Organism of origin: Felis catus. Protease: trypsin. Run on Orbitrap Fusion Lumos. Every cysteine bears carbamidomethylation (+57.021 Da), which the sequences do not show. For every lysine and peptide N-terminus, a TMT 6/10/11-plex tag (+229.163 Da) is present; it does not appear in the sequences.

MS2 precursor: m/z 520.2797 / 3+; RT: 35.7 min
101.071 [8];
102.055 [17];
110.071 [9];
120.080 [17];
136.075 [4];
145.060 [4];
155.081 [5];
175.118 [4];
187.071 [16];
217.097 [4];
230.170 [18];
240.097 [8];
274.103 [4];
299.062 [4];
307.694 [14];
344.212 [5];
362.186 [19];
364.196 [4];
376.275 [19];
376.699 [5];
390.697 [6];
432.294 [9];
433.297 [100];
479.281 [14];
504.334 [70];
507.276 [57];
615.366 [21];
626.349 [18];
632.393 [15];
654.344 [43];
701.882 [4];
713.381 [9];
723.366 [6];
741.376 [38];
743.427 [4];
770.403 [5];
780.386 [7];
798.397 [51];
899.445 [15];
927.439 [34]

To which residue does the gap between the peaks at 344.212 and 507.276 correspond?
The gap is 163.064, which matches tyrosine (Y), residue mass 163.063.

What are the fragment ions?
101.071 (immonium Q), 102.055 (immonium E), 120.080 (immonium F), 136.075 (immonium Y), 145.060 (internal SG), 187.071 (internal GE), 230.170 (cleaved tag), 274.103 (internal SGE), 344.212 (b2), 376.275 (y1), 433.297 (y2), 479.281 (a3), 504.334 (y3), 507.276 (b3), 615.366 (y4-NH3), 626.349 (a4), 632.393 (y4), 654.344 (b4), 713.381 (a5), 723.366 (b5-H2O), 741.376 (b5), 743.427 (y5-H2O), 770.403 (a6), 780.386 (b6-H2O), 798.397 (b6), 899.445 (a7), 927.439 (b7)

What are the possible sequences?
GGYFSGEQAGK 99%